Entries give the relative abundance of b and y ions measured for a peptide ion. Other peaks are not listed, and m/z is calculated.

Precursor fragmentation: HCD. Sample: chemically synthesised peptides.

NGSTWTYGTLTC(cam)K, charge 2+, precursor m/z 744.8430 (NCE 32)
147.1128	24	y1
172.0717	46	b2
259.1037	13	b3
307.1435	41	y2
360.1514	6	b4
408.1911	56	y3
521.2752	19	y4
622.3229	17	y5
647.2784	3	b6
679.3444	75	y6
842.4077	74	y7
943.4553	100	y8
1129.5347	57	y9
1230.5823	33	y10
1317.6144	7	y11

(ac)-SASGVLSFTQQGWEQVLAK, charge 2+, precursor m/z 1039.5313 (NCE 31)
147.1128	15	y1
201.0870	4	b2
218.1499	27	y2
288.1190	7	b3
331.2340	32	y3
345.1405	77	b4
430.3024	10	y4
444.2089	100	b5
557.2930	29	b6
558.3610	10	y5
644.3250	11	b7
687.4036	14	y6
817.9305	3	y14++
873.4828	7	y7
930.5043	37	y8
1058.5629	15	y9
1148.5582	3	b11
1186.6215	13	y10
1205.5797	6	b12
1287.6692	33	y11
1434.7375	20	y12
1521.7697	32	y13
1634.8536	12	y14

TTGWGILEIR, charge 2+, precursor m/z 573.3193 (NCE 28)
203.1026	37	b2
260.1241	7	b3
288.2030	14	y2
417.2456	12	y3
443.7609	6	y7++
446.2034	8	b4
472.2716	3	y8++
503.2249	3	b5
522.7955	5	y9++
530.3297	39	y4
616.3090	3	b6
643.4138	15	y5
700.4352	100	y6
886.5145	21	y7
943.5359	88	y8
1044.5836	3	y9

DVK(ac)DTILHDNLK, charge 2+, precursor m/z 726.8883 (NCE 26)
147.1128	10	y1
215.1026	8	b2
260.1969	4	y2
370.2085	3	y6++
374.2398	9	y3
385.2082	23	b3
477.2744	2	y8++
489.2667	15	y4
500.2351	7	b4
534.7878	1	y9++
597.2935	3	b10++
601.2828	9	b5
619.8406	100	y10++
626.3256	31	y5
653.8355	3	b11++
669.3748	21	y11++
714.3668	5	b6
739.4097	36	y6
827.4509	2	b7
852.4938	16	y7
953.5414	27	y8
964.5098	6	b8
1068.5684	53	y9
1079.5367	7	b9
1193.5797	7	b10
1238.6740	23	y10
1306.6637	11	b11

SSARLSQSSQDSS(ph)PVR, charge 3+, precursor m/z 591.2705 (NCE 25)
175.0713	16	b2
175.1190	12	y1
365.6957	23	b7++
370.6524	6	y6++
371.2401	27	y3
402.2096	8	b4
409.2118	28	b8++
434.6817	24	y7++
452.7278	16	b9++
478.1977	20	y8++
515.2936	12	b5
516.7571	16	b10++
521.7137	9	y9++
538.2385	18	y4
574.2706	33	b11++
602.3256	19	b6
617.7866	8	b12++
625.2705	37	y5
730.3842	62	b7
740.2975	100	y6
799.3701	26	y14++
817.4163	38	b8
868.3560	24	y7
904.4483	40	b9
955.3881	24	y8
1042.4200	27	y9
1147.5338	7	b11

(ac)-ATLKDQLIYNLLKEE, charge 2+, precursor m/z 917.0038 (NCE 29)
215.1026	28	b2
277.1030	7	y2
328.1867	23	b3
405.1980	100	y3
406.7292	1	b7++
456.2816	4	b4
463.2713	8	b8++
518.2820	32	y4
544.8030	11	b9++
571.3086	24	b5
601.8244	16	b10++
631.3661	13	y5
658.3665	32	b11++
699.3672	16	b6
714.9085	5	b12++
745.4091	21	y6
753.4141	14	y12++
809.9562	8	y13++
812.4512	23	b7
843.4772	61	b14++
860.4800	17	y14++
908.4724	75	y7
925.5353	32	b8
1021.5565	15	y8
1088.5986	11	b9
1134.6405	9	y9
1202.6416	14	b10
1262.6991	7	y10
1315.7256	17	b11
1377.7261	24	y11
1428.8097	15	b12
1505.8210	8	y12
1556.9047	2	b13

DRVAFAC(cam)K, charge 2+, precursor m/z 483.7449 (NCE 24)
147.1128	27	y1
272.1353	4	b2
307.1435	26	y2
330.6768	7	b6++
378.1806	11	y3
426.2314	100	y7++
442.2408	8	b4
525.2490	6	y4
589.3093	19	b5
596.2861	6	y5
660.3464	58	b6
695.3545	8	y6
820.3770	45	b7

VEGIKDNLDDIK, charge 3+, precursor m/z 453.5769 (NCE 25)
147.1128	8	y1
229.1183	26	b2
260.1969	32	y2
286.1397	2	b3
375.2238	3	y3
480.7535	13	y8++
490.2508	6	y4
537.2955	3	y9++
550.2669	2	b10++
565.8062	100	y10++
603.3348	1	y5
630.3275	63	y11++
717.3777	3	y6
756.3887	4	b7
832.4047	10	y7
960.4996	6	y8
984.4996	2	b9

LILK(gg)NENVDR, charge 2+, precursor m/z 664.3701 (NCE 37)
175.1190	48	y1
227.1754	38	b2
290.1459	10	y2
389.2143	7	y3
470.2665	3	b7++
494.7440	6	y7++
503.2572	24	y4
551.2860	7	y8++
632.2998	22	y5
746.3428	100	y6
988.4807	59	y7
1101.5647	80	y8
1214.6488	6	y9

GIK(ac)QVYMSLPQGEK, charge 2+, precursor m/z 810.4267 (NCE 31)
147.1128	3	y1
171.1128	6	b2
333.1768	10	y3
341.2183	33	b3
461.2354	3	y4
469.2769	7	b4
558.2882	100	y5
568.3453	8	b5
671.3723	13	y6
725.3740	2	y12++
731.4086	2	b6
758.4043	25	y7
862.4492	1	b7
889.4448	25	y8
1052.5081	62	y9
1151.5765	31	y10
1279.6351	18	y11
1449.7406	2	y12

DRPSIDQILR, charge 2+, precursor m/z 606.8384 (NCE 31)
175.1190	13	y1
272.1353	14	b2
288.2030	1	y2
401.2871	1	y3
406.6985	2	b7++
471.2744	12	y8++
529.3456	24	y4
549.3250	100	y9++
569.3042	5	b5
644.3726	3	y5
684.3311	20	b6
757.4567	2	y6
812.3897	6	b7
844.4887	3	y7
925.4738	6	b8
941.5414	34	y8
1038.5579	7	b9

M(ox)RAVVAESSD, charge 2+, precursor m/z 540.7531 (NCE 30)
134.0448	17	y1
221.0768	82	y2
308.1089	32	y3
322.6811	18	b6++
387.2024	19	b7++
430.7184	6	b8++
437.1514	6	y4
474.2493	25	b4
508.1885	6	y5
573.3177	76	b5
644.3549	64	b6
773.3975	100	b7
860.4294	51	b8
933.4636	4	y9
947.4615	4	b9

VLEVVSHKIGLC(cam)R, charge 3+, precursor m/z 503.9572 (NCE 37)
175.1190	18	y1
213.1598	40	b2
335.1496	6	y2
342.2024	20	b3
373.7207	5	y6++
441.2708	2	b4
442.2502	39	y7++
448.2337	3	y3
485.7662	45	y8++
505.2551	67	y4
535.3004	33	y9++
584.8346	32	y10++
618.3392	100	y5
649.3559	47	y11++
705.8979	27	y12++
746.4341	92	y6
883.4930	36	y7
970.5251	57	y8
1069.5935	21	y9
1168.6619	5	y10